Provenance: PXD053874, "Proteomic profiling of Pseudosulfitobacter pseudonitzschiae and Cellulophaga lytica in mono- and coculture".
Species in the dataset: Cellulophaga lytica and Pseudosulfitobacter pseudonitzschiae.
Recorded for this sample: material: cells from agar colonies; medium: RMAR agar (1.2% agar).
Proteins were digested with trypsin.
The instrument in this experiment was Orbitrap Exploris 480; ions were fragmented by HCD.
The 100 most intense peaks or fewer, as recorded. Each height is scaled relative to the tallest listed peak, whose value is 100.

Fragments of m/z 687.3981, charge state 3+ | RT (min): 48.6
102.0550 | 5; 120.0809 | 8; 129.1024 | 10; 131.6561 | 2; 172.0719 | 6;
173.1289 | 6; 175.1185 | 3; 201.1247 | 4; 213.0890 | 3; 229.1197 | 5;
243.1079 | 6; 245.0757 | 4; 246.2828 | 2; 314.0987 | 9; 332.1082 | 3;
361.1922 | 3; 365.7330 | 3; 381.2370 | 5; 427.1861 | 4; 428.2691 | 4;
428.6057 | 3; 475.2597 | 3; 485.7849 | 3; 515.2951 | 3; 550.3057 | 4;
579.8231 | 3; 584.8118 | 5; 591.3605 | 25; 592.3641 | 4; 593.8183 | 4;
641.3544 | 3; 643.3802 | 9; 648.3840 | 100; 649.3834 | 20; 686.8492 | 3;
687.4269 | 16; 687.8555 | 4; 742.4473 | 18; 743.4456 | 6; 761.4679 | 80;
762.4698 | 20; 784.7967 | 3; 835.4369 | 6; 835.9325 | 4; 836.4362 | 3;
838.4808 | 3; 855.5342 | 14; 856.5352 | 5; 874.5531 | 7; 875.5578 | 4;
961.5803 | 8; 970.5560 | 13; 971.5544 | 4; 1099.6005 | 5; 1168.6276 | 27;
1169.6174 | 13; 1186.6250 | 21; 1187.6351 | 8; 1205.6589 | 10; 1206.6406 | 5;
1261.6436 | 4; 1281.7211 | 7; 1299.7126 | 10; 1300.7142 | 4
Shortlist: {"KVSITNVIDESIIGGFVLR": "99%"}
Mods: none | Theoretical neutral mass: 2059.1677 Da | Precursor mass error: +2.3 ppm | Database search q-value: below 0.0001 | From protein: ATP synthase subunit delta (atpH, F0RHV4) | Measured neutral mass: 2059.172 Da | Order not shown by the fragments: K1-N6, G15-L18
Marked peaks: 102.0550 [E immonium], 120.0809 [F immonium], 173.1289 [int. SI-CO], 175.1185 [y1+], 201.1247 [int. SI], 229.1197 [int. ID], 245.0757 [int. DE], 314.0987 [int. DES-H2O], 332.1082 [int. DES], 381.2370 [y7++], 428.2691 [b8++], 485.7849 [b9++], 550.3057 [b10++], 584.8118 [b11-H2O++], 591.3605 [y5+], 592.3641 [y5+ isotope], 593.8183 [b11++], 641.3544 [b12-H2O++], 643.3802 [b6+], 648.3840 [y6+], 649.3834 [y6+ isotope], 742.4473 [b7+], 743.4456 [b7+ isotope], 761.4679 [y7+], 762.4698 [y7+ isotope], 855.5342 [b8+], 856.5352 [b8+ isotope], 874.5531 [y8+], 875.5578 [y8+ isotope], 961.5803 [y9+], 970.5560 [b9+], 971.5544 [b9+ isotope], 1099.6005 [b10+], 1168.6276 [b11-H2O+], 1186.6250 [b11+], 1187.6351 [b11+ isotope], 1205.6589 [y11+], 1281.7211 [b12-H2O+], 1299.7126 [b12+], 1300.7142 [b12+ isotope]